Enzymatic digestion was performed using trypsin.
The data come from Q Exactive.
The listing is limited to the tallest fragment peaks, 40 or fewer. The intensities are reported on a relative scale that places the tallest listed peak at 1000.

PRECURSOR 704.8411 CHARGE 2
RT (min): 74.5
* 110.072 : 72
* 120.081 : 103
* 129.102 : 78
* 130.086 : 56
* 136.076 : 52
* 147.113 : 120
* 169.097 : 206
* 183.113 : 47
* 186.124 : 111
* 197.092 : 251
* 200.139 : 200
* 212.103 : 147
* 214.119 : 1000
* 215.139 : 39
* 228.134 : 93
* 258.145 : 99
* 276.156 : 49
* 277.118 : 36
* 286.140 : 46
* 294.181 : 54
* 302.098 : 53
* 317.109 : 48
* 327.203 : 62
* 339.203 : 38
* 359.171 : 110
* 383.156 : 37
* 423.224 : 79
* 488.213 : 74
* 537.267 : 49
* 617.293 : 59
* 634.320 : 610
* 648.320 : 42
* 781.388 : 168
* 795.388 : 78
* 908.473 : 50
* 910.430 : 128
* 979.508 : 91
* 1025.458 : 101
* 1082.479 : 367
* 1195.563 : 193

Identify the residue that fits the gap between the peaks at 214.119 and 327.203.
Observed difference: 113.084. Matching residue: leucine or isoleucine (L/I). Residue mass: 113.084.

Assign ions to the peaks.
147.11 = y1; 276.16 = y2; 423.22 = y3; 537.27 = y4; 634.32 = y5; 781.39 = y6; 910.43 = y7; 1025.46 = y8; 1082.48 = y9; 1195.56 = y10; 214.12 = b2; 327.20 = b3; 129.10 = y1-H2O; 130.09 = y1-NH3; 258.15 = y2-H2O; 617.29 = y5-NH3; 197.09 = b2-NH3; 186.12 = a2; 200.14 = NL-CO internal; 212.10 = PN internal; 228.13 = NL internal; 277.12 = EF internal; 286.14 = LGD internal; 302.10 = GDE internal; 359.17 = FPN internal; 488.21 = EFPN internal; 120.08 = immonium F

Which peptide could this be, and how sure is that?
#1 VNLGDEFPNFEK, probability 0.99
Likely interfering peptide: DSNLALFGSDIEK/2 at m/z 704.85, with 317.11 = b3; 648.32 = y6; 795.39 = y7; 908.47 = y8; 979.51 = y9